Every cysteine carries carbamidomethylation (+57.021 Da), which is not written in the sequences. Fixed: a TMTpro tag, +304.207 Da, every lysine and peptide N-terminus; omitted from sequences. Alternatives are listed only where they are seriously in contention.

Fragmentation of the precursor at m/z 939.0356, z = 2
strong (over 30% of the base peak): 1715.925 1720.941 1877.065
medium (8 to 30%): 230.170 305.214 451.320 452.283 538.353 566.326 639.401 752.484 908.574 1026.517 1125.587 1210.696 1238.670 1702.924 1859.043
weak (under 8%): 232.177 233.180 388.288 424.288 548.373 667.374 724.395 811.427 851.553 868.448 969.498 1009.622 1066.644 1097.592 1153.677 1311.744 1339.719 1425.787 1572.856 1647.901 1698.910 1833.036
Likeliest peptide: FNTGSGTGVITSK, firm, 99%
Calculated monoisotopic mass: 1876.0551 Da; Precursor mass error: +0.8 ppm; Matched intensity: 69%; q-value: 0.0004; Species: Python bivittatus; Neutral mass: 1876.057 Da; Order not shown by the fragments: none
Labelled peaks: 1877.07 is parent, 639.40 is y3, 1125.59 is b9, 452.28 is b1, 752.48 is y4, 451.32 is y1, 538.35 is y2, 1238.67 is b10, 305.21 is whole tag, 566.33 is b2, 1026.52 is b8, 908.57 is y6, 1210.70 is y10, 667.37 is b3, 424.29 is a1, 1066.64 is y8, 811.43 is b5, 969.50 is b7, 724.40 is b4, 1097.59 is a9, 1311.74 is y11, 1339.72 is b11, 1425.79 is y12, 868.45 is b6, 1009.62 is y7, 1153.68 is y9, 851.55 is y5

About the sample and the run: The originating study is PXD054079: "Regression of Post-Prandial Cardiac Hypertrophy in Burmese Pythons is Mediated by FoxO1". Species of origin: Python bivittatus. Experimental condition: material: heart ventricle tissue; mixed: pooled feeding timepoints (TMT multiplex). Proteins were subjected to digestion with trypsin. The instrument used was Q Exactive HF-X. These are deconvoluted peaks, so an ion of higher charge, the precursor included, can appear at its 1+ m/z.